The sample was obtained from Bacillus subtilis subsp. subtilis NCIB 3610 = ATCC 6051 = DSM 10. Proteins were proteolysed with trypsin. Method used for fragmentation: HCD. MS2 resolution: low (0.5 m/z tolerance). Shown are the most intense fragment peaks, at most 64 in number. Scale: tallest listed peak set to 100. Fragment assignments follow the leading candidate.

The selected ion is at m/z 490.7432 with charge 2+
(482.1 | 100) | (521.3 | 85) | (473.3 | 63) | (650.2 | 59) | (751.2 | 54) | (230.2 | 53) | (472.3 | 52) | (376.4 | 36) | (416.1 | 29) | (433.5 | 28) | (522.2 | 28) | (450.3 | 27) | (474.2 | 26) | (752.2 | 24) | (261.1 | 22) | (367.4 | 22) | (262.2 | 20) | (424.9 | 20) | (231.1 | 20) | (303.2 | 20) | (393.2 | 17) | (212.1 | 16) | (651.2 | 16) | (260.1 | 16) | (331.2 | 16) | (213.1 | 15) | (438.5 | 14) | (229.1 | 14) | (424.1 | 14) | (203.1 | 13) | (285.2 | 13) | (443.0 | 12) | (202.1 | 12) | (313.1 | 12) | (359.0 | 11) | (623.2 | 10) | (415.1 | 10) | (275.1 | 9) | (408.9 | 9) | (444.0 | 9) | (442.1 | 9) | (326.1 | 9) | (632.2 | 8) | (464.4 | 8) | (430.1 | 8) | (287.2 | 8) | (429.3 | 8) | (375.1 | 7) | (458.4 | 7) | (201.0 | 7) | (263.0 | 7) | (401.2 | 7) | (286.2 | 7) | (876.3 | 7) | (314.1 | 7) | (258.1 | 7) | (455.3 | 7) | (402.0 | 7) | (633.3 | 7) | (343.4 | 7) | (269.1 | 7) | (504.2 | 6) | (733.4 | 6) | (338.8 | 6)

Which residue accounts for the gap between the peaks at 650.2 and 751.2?
gap=101.0; residue=threonine (T); residue mass=101.0

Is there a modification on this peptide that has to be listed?
Nope.

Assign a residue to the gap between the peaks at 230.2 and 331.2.
The gap amounts to 101.0; the matching residue is threonine (T) at residue mass 101.0.

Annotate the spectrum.
450.3 -> y3; 521.3 -> y4; 261.1 -> y4 2+; 650.2 -> y5; 751.2 -> y6; 376.4 -> y6 2+; 230.2 -> b2; 331.2 -> b3; 285.2 -> y2-H2O; 504.2 -> y4-NH3; 733.4 -> y6-H2O; 212.1 -> b2-H2O; 313.1 -> b3-H2O; 442.1 -> b4-H2O; 443.0 -> b4-NH3; 202.1 -> a2; 303.2 -> y2 or a3; 482.1 -> prec-H2O 2+; 522.2 -> y4 iso1; 651.2 -> y5 iso1; 752.2 -> y6 iso1

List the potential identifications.
DNTEAFRK
Confidence: 99%

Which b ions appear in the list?
b2 and b3.

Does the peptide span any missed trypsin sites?
The count is 1, after R7.

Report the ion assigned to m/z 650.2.
Ion: y5. m/z: 650.2. Corresponds to the last 5 residues (EAFRK), charge 1+.